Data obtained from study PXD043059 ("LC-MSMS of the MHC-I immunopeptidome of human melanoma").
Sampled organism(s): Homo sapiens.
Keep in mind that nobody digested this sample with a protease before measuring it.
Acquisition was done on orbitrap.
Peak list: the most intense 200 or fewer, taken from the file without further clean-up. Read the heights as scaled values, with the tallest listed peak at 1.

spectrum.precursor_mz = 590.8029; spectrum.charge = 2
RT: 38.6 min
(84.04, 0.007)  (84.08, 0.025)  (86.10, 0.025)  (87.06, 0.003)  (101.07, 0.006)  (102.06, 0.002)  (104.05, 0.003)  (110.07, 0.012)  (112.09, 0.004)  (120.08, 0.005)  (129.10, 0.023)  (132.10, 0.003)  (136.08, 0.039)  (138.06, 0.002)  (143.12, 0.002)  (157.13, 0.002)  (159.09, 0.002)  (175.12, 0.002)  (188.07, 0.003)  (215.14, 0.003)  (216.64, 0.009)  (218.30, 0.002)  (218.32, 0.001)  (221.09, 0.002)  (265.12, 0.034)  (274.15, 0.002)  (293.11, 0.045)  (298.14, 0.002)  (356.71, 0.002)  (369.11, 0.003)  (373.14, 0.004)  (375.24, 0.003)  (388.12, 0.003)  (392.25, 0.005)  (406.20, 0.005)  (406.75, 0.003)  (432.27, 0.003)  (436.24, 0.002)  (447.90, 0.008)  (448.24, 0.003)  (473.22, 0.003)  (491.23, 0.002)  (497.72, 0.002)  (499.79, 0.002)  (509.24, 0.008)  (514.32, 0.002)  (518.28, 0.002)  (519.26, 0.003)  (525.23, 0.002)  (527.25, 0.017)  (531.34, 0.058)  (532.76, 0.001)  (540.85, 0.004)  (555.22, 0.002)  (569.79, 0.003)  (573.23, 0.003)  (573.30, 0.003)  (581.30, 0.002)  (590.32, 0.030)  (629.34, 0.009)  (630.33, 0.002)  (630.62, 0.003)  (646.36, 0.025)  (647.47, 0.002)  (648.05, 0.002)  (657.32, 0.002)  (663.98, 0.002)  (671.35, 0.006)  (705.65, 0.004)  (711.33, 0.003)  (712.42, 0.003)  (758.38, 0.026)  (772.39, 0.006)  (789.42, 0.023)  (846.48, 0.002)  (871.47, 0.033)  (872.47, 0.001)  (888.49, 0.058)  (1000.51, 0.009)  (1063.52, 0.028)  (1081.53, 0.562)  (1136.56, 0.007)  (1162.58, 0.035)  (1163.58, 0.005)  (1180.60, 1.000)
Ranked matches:
1. YEIEDRTRV - almost certain
PTMs: none; Formula: C50H81N15O18; Calculated mass: 1179.5884 Da; Precursor mass error: +2.4 ppm; Species: Homo sapiens; Precursor neutral mass: 1179.591 Da; Residues the ladder does not order: Y1-E2, T7-R8
Fragment matches:
84.04 → immonium E-H2O
86.10 → immonium L/I
102.06 → immonium E
112.09 → immonium R-NH3
136.08 → immonium Y
265.12 → a2
293.11 → b2
375.24 → y3
406.20 → b3
436.24 → y7-NH3^2
514.32 → y4-NH3
531.34 → y4
629.34 → y5-NH3
646.36 → y5
758.38 → y6-NH3
871.47 → y7-NH3
872.47 → y7-NH3 13C
888.49 → y7
1000.51 → y8-NH3
1063.52 → b8
1180.60 → p